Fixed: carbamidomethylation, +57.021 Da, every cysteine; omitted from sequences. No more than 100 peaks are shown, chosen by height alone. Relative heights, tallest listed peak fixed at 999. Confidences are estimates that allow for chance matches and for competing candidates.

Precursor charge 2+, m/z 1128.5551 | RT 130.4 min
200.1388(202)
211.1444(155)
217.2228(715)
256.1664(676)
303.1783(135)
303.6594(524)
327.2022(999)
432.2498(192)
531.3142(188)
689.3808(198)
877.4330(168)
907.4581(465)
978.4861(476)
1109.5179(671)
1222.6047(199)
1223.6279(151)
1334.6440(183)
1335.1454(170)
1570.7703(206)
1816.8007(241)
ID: AALAIMDSNFIMASMGTVVGEK [secure, 99%]
Molecular formula: C97H162N24O31S3
Share of listed intensity explained: 65%
Bond coverage: 11 of 21
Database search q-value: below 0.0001
Source protein: Acetyl-coenzyme A carboxylase carboxyl transferase subunit beta (accD, A0AAX1K383)
Residues: 127-148
Observed mass: 2255.096 Da
Residues the ladder does not order: A1-L3, M6-D7, S8-F10, S14-M15, G16-T17, V19-K22
Fragment matches: [(327.2022, "b4"), (256.1664, "b3"), (1109.5179, "y11"), (978.4861, "y10"), (907.4581, "y9"), (1816.8007, "y17"), (1570.7703, "y15"), (1222.6047, "y12"), (689.3808, "y7"), (432.2498, "y4"), (531.3142, "y5")]

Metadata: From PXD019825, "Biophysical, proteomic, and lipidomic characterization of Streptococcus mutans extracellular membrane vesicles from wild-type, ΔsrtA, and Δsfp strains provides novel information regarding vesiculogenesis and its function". In terms of species, the sample is from Streptococcus mutans serotype C. Peptides were generated by digestion with trypsin. Which instrument? Q Exactive HF.